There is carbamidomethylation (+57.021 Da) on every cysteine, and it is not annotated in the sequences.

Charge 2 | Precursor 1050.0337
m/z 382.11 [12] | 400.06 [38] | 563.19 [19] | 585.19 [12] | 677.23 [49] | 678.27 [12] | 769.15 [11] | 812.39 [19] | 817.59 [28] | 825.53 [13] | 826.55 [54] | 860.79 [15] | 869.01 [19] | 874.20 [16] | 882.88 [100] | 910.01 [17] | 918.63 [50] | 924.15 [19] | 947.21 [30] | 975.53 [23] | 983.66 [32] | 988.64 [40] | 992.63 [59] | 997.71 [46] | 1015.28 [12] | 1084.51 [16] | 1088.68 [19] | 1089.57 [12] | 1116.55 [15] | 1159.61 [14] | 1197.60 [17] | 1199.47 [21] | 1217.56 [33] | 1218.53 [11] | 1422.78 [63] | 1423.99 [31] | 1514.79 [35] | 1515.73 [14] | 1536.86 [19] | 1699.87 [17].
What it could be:
1) DHFYNPKLTTPSLHIAGTS (prob. 99%)
Modified residues: none
Formula: C95H143N25O29
Precursor mass error: +2.1 ppm
Intensity explained: 75%
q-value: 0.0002
Source protein: Dihydrofolate reductase (dfr1, P36591)
Organism: Schizosaccharomyces pombe
Precursor neutral mass: 2098.053 Da
What each peak is: 882.88 b(15)++; 1422.78 y(14); 992.63 y(18)++; 826.55 b(14)++; 918.63 b(16)++; 677.23 b(5); 997.71 b(18)++; 400.06 b(3); 1514.79 b(13); 1217.56 b(10); 983.66 y(10) or y(18)-H2O++; 947.21 b(17)++; 1199.47 b(10)-H2O; 924.15 y(17)++; 563.19 b(4); 1536.86 y(15); 1699.87 y(16); 1197.60 y(12); 1084.51 y(11); 1116.55 b(9); 1515.73 b(13) 13C; 585.19 y(6); 678.27 b(5) 13C; 382.11 b(3)-H2O; 1015.28 b(8); 1218.53 b(10) 13C; 769.15 y(15)++

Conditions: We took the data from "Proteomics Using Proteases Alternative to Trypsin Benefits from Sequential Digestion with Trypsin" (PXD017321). The material is from Schizosaccharomyces pombe OY26. Recorded for this sample: strain: oy26; material: whole cell lysate; extract: in-gel digest with AspN. The peptides come from proteins digested with Asp-N. Instrument and fragmentation method: LTQ Orbitrap Elite, CID. Fragment masses are of low resolution, good to about 0.5 m/z.